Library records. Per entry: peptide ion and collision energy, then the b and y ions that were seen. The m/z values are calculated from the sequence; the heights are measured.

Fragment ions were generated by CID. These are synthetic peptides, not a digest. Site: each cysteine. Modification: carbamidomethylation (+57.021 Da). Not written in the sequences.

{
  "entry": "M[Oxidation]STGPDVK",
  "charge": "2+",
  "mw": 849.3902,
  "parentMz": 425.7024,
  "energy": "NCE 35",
  "peakList": [[147.113, 21, "y1"], [235.075, 36, "b2"], [246.181, 100, "y2"], [258.145, 2, "y5 2+"], [336.122, 9, "b3"], [352.185, 36, "y7 2+"], [361.208, 13, "y3"], [458.261, 14, "y4"], [490.197, 10, "b5"], [515.282, 45, "y5"], [605.224, 87, "b6"], [616.330, 46, "y6"], [703.362, 13, "y7"], [704.292, 11, "b7"]]
}

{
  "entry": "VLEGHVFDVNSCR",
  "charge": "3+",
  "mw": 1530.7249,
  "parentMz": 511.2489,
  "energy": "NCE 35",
  "peakList": [[168.078, 1, "y2 2+"], [175.119, 1, "y1"], [211.594, 1, "y3 2+"], [213.160, 14, "b2"], [268.616, 3, "y4 2+"], [268.645, 3, "b5 2+"], [318.150, 5, "y5 2+"], [318.179, 5, "b6 2+"], [335.150, 3, "y2"], [342.202, 2, "b3"], [375.664, 1, "y6 2+"], [391.713, 2, "b7 2+"], [399.224, 1, "b4"], [422.182, 14, "y3"], [449.198, 13, "y7 2+"], [449.227, 13, "b8 2+"], [498.732, 12, "y8 2+"], [498.761, 12, "b9 2+"], [536.225, 35, "y4"], [536.283, 35, "b5"], [555.783, 8, "b10 2+"], [567.261, 4, "y9 2+"], [595.772, 16, "y10 2+"], [599.299, 1, "b11 2+"], [635.293, 6, "y5"], [635.351, 6, "b6"], [660.294, 100, "y11 2+"], [679.314, 1, "b12 2+"], [716.836, 32, "y12 2+"], [750.320, 5, "y6"], [782.420, 2, "b7"], [897.388, 16, "y7"], [897.446, 16, "b8"], [996.457, 5, "y8"], [996.515, 5, "b9"], [1110.558, 1, "b10"]]
}

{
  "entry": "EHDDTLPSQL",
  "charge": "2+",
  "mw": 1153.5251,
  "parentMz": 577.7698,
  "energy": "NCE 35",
  "peakList": [[260.160, 3, "y2"], [267.109, 1, "b2"], [347.193, 2, "y3"], [356.151, 1, "b6 2+"], [382.136, 1, "b3"], [404.677, 1, "b7 2+"], [444.245, 100, "y4"], [448.193, 2, "b8 2+"], [497.163, 1, "b4"], [512.223, 23, "b9 2+"], [513.249, 9, "y9 2+"], [557.329, 4, "y5"], [598.210, 3, "b5"], [658.377, 1, "y6"], [711.294, 98, "b6"], [773.404, 1, "y7"], [808.347, 3, "b7"], [888.431, 1, "y8"], [895.379, 4, "b8"], [1023.438, 4, "b9"], [1025.490, 1, "y9"]]
}

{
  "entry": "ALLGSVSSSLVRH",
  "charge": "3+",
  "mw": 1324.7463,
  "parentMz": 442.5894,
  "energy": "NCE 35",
  "peakList": [[156.077, 3, "y1"], [185.128, 13, "b2"], [206.127, 1, "y3 2+"], [262.669, 2, "y4 2+"], [298.213, 5, "b3"], [306.185, 1, "y5 2+"], [312.178, 3, "y2"], [349.701, 1, "y6 2+"], [355.234, 1, "b4"], [393.217, 3, "y7 2+"], [411.246, 14, "y3"], [442.266, 1, "b5"], [442.751, 1, "y8 2+"], [486.267, 4, "y9 2+"], [514.778, 25, "y10 2+"], [524.330, 5, "y4"], [541.334, 1, "b6"], [571.320, 100, "y11 2+"], [585.846, 2, "b12 2+"], [611.362, 1, "y5"], [627.862, 2, "y12 2+"], [628.366, 2, "b7"], [698.394, 1, "y6"], [715.398, 1, "b8"], [785.426, 2, "y7"], [884.495, 1, "y8"], [915.515, 1, "b10"], [971.527, 1, "y9"], [1014.583, 1, "b11"]]
}